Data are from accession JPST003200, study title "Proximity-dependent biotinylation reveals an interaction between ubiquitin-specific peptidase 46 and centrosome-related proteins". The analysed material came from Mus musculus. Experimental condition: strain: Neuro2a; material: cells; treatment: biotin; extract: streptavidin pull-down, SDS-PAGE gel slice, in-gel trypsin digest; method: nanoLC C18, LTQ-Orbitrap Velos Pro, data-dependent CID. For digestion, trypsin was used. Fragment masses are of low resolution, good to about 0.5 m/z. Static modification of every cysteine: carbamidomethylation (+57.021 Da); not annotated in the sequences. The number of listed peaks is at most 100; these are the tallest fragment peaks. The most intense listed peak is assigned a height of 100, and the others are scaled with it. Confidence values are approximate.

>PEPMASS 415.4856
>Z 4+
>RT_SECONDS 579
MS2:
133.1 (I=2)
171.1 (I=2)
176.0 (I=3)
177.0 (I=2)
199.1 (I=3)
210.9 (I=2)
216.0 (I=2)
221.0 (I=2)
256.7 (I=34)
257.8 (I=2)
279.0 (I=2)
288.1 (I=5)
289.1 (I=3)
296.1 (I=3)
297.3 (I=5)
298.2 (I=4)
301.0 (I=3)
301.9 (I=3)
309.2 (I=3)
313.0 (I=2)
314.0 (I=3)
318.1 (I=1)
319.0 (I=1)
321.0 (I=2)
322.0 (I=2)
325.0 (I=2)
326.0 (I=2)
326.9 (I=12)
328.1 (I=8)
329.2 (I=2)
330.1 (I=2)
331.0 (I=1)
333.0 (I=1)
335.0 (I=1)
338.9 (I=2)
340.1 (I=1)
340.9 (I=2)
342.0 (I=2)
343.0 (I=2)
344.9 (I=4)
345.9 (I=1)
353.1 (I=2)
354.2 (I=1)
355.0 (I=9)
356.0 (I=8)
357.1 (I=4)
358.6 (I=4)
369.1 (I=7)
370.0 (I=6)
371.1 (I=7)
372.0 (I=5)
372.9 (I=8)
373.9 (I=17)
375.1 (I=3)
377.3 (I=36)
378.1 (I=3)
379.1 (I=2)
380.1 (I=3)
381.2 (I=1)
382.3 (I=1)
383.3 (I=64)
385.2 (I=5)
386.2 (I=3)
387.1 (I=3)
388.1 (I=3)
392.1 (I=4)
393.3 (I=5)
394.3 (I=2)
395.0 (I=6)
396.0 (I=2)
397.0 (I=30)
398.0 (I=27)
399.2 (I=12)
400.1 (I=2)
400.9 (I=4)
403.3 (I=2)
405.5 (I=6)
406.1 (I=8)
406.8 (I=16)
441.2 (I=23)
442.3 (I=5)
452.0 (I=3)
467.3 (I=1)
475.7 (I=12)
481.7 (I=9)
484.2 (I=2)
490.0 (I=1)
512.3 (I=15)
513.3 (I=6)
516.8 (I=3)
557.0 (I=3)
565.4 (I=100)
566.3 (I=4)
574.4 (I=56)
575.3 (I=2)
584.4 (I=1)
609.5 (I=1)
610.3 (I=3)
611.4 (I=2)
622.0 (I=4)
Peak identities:
288.1	y2
574.4	y10 2+
383.3	y10 3+
199.1	b2
441.2	b4
512.3	b5
442.3	b4 M+1
Match: VVEIAPATHLDPQLR
Probability correct: 98%
PTMs: none
Elemental formula: C74H123N21O22
Precursor error: -1.1 ppm
Explained intensity: 23%
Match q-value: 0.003
Neutral mass: 1657.913 Da
Order not shown by the fragments: E3-I4, P6-Q13, L14-R15